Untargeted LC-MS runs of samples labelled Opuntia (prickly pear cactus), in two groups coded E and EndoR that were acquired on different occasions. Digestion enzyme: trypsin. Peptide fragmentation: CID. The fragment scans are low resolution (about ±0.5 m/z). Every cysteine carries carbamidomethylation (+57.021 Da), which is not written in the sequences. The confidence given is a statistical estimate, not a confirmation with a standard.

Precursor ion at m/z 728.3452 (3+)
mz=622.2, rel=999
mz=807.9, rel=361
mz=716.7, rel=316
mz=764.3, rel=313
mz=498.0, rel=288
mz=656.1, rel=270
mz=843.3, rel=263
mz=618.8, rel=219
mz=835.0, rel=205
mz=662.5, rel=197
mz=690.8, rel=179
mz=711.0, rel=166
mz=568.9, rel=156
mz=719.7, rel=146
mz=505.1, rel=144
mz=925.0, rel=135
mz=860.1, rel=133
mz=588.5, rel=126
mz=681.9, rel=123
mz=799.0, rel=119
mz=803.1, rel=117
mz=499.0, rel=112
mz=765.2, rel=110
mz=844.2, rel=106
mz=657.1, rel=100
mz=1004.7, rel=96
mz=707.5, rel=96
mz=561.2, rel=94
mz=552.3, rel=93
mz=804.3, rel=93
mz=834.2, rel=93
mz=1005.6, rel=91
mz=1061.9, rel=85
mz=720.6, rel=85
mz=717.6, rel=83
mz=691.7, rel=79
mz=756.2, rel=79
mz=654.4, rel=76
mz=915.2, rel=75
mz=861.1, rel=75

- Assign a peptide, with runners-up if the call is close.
  * QIHLSSDVQIDSGFSAYCR (99%)

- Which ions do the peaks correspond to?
  b15++ 807.9, b14++ 764.3, y3 498.0, y5 656.1, b16++ 843.3, b11++ 618.8, b12++ 662.5, b13++ 690.8, y4 568.9, b9++ 505.1, b17++ 925.0, y7 860.1, y6 803.1, y3 isotope 499.0, y5 isotope 657.1, b18++ 1004.7, b10++ or b5-H2O 561.2, b16-H2O++ 834.2, y7 isotope 861.1

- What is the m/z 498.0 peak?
  The signal at m/z 498.0 is annotated y3: the last 3 residues (YCR), charge 1+.

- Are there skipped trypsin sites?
  None were missed.

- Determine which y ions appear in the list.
  y3, y4, y5, y6 and y7.